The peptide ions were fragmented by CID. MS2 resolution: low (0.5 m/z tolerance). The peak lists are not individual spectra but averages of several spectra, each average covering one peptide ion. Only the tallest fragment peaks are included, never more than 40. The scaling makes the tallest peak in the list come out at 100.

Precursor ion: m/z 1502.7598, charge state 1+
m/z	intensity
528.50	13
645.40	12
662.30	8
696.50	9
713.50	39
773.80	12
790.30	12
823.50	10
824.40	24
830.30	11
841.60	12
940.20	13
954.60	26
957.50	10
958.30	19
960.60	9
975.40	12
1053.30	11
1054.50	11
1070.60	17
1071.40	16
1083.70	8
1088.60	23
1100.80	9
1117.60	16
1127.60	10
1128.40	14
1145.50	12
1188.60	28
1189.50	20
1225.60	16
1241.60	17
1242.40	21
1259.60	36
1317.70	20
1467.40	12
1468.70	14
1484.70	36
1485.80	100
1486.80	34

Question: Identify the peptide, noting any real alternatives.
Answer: ANEAYLQGQLGNPK - 0.99

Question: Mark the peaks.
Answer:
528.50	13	y5
645.40	12	unassigned
662.30	8	b6
696.50	9	unassigned
713.50	39	y7
773.80	12	unassigned
790.30	12	b7
823.50	10	unassigned
824.40	24	unassigned
830.30	11	unassigned
841.60	12	y8
940.20	13	unassigned
954.60	26	y9
957.50	10	b9-H2O
958.30	19	unassigned
960.60	9	unassigned
975.40	12	b9
1053.30	11	unassigned
1054.50	11	unassigned
1070.60	17	b10-H2O
1071.40	16	unassigned
1083.70	8	unassigned
1088.60	23	b10
1100.80	9	unassigned
1117.60	16	y10 or a11
1127.60	10	b11-H2O
1128.40	14	unassigned
1145.50	12	b11
1188.60	28	y11
1189.50	20	y11 M+1
1225.60	16	unassigned
1241.60	17	b12-H2O
1242.40	21	unassigned
1259.60	36	b12
1317.70	20	y12
1467.40	12	unassigned
1468.70	14	unassigned
1484.70	36	p-H2O
1485.80	100	p-NH3
1486.80	34	unassigned

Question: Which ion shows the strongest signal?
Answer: Ion: p-NH3. m/z: 1485.80. Corresponds to the whole peptide after loss of ammonia.

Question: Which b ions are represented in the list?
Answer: b6, b7, b9, b10, b11 and b12.

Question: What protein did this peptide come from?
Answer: Fructose-bisphosphate aldolase class 2 (fbaA, P0AB71), residues 306 to 319.